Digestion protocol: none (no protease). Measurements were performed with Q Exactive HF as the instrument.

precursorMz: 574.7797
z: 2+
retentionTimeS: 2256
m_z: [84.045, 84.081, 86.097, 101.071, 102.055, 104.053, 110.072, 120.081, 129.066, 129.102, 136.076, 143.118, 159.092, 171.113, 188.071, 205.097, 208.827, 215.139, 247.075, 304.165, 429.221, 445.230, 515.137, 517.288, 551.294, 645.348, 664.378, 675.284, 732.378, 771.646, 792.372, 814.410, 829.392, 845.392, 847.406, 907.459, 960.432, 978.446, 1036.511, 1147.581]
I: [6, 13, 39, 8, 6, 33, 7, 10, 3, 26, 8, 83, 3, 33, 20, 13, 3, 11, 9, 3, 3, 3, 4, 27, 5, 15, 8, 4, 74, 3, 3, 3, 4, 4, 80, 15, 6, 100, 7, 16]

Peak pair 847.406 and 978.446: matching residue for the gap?
The peaks are 131.040 apart, matching methionine (M) with residue mass 131.040.

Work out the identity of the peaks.
y1 +W: 205.097
y2 +V: 304.165
y4 +GR: 517.288
y5 +Q: 645.348
y6 +S: 732.378
y7 +D: 847.406
y8 +M: 978.446
b2 +AV: 171.113
b8: 845.392
y7-H2O: 829.392
y8-H2O: 960.432
a2: 143.118
internal-MD: 247.075
internal-SQGR: 429.221
Q-NH3 immonium: 84.045
Q immonium: 101.071
M immonium: 104.053
W immonium: 159.092

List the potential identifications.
{"AVMDSQGRVW": "almost certain, 99%"}

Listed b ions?
b2 and b8.

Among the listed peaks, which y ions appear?
y1, y2, y4, y5, y6, y7 and y8.

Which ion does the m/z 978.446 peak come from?
The peak at m/z 978.446 is y8: the last 8 residues (MDSQGRVW), charge 1+.

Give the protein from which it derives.
Epidermal growth factor receptor kinase substrate 8-like protein 1 (EPS8L1, Q8TE68), residues 63 to 72.